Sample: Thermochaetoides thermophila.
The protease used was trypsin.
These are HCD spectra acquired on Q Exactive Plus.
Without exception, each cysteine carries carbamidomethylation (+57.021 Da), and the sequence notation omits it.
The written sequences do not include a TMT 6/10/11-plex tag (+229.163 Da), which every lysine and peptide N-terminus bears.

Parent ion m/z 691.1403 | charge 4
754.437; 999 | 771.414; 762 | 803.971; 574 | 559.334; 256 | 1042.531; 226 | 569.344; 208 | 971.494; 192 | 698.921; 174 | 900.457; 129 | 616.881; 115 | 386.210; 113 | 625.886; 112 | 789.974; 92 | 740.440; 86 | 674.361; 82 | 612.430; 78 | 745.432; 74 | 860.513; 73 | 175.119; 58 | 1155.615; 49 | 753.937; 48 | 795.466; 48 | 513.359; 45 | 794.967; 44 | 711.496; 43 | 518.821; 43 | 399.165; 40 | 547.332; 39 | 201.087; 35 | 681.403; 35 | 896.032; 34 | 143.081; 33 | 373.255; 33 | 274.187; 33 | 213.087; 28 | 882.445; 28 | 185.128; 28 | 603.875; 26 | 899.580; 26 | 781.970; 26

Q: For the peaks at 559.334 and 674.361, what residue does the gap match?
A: Gap 115.027: aspartate (D), residue mass 115.027.

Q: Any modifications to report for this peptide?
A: No modifications to list.

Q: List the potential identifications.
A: VLAVVTSHTIEQVLAAEPDWVVR - 99%

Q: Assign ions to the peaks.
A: 754.437 is b12^2+; 771.414 is y6; 803.971 is b13^2+; 559.334 is y4; 1042.531 is y9; 569.344 is b9^2+; 971.494 is y8; 900.457 is y7; 616.881 is b10-18^2+; 386.210 is y6^2+; 625.886 is b10^2+; 674.361 is y5; 612.430 is b4; 745.432 is b12-18^2+; 860.513 is b14^2+; 175.119 is y1; 1155.615 is y10; 795.466 is b13-18^2+ iso1; 513.359 is b3; 794.967 is b13-18^2+; 711.496 is b5; 518.821 is b8^2+; 399.165 is internal PDW; 201.087 is internal AE; 681.403 is b11-18^2+; 896.032 is b15^2+; 143.081 is internal AA; 373.255 is y3; 274.187 is y2; 213.087 is internal PD; 882.445 is y7-18; 185.128 is internal LA; 899.580 is b7

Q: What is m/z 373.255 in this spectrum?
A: That peak, m/z 373.255, is y3: the last 3 residues (VVR), charge 1+.

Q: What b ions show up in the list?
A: b3, b4, b5, b7, b8, b9, b10, b12, b13, b14 and b15.

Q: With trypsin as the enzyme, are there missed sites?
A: No, none.